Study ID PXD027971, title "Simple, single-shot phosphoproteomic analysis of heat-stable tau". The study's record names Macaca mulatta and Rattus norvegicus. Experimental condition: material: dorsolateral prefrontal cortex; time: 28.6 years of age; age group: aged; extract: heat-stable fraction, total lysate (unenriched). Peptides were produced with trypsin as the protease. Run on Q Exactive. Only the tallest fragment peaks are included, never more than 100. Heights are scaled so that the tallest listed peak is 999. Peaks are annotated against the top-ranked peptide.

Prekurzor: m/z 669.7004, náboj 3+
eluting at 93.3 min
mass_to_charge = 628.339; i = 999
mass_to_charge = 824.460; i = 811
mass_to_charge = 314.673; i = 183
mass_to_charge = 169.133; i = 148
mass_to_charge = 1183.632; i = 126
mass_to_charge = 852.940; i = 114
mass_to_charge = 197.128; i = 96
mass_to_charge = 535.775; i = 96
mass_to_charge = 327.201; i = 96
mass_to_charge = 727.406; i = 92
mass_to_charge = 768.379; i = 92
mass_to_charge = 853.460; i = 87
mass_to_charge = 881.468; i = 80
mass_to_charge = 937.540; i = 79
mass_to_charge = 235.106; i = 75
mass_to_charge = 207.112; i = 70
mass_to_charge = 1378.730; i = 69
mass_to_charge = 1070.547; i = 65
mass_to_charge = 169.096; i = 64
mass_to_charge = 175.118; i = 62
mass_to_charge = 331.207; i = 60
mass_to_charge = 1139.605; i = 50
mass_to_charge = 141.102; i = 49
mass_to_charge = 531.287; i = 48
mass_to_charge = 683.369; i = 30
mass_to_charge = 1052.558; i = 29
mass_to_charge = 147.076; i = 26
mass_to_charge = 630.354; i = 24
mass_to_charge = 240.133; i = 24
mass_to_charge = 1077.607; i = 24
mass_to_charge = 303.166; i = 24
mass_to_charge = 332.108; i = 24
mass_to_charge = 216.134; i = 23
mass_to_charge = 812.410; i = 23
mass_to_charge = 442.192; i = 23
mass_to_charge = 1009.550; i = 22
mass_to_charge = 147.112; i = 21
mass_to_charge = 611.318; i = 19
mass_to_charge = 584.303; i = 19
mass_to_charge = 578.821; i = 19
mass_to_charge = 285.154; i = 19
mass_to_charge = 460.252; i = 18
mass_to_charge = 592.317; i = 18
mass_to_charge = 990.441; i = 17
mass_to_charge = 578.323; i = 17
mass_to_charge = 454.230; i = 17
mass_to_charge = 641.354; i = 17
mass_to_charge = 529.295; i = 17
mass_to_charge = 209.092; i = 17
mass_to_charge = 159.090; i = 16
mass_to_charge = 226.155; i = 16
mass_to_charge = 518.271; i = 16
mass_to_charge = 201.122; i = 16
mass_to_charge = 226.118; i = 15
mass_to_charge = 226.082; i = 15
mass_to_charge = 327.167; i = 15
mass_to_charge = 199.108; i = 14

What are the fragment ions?
y1: 175.118
y3: 331.207
y4: 460.252
y5: 531.287
y6: 628.339
y6 2+: 314.673
y7: 727.406
y8: 824.460
y9: 937.540
y10: 1052.558
y11: 1139.605
y14: 1378.730
b3: 303.166
b11: 1070.547
b11 2+: 535.775
b12: 1183.632
b12 2+: 592.317
y6-NH3: 611.318
y10-NH3 2+: 518.271
b3-H2O: 285.154
a2: 147.076
internal-PA-CO: 141.102
internal-PA: 169.096
internal-PV-CO: 169.133
internal-PV: 197.128
internal-PT: 199.108
internal-SK: 216.134
internal-KP: 226.155
internal-PAA: 240.133
internal-PAAS: 327.167
internal-KPT: 327.201
internal-PAASD: 442.192
internal-PAEGV: 454.230

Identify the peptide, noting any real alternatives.
SSKPTKPAASDLPVPAEGVR
Confidence: 0.98
Other candidates: none

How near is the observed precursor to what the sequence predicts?
Error -0.1 ppm vs. calculated m/z 669.7005.

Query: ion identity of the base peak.
You are looking at y6 at m/z 628.339, which corresponds to the last 6 residues (PAEGVR), charge 1+.

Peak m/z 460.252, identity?
Ion: y4. m/z: 460.252. Corresponds to the last 4 residues (EGVR), charge 1+.

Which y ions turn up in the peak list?
y1, y3, y4, y5, y6, y7, y8, y9, y10, y11 and y14.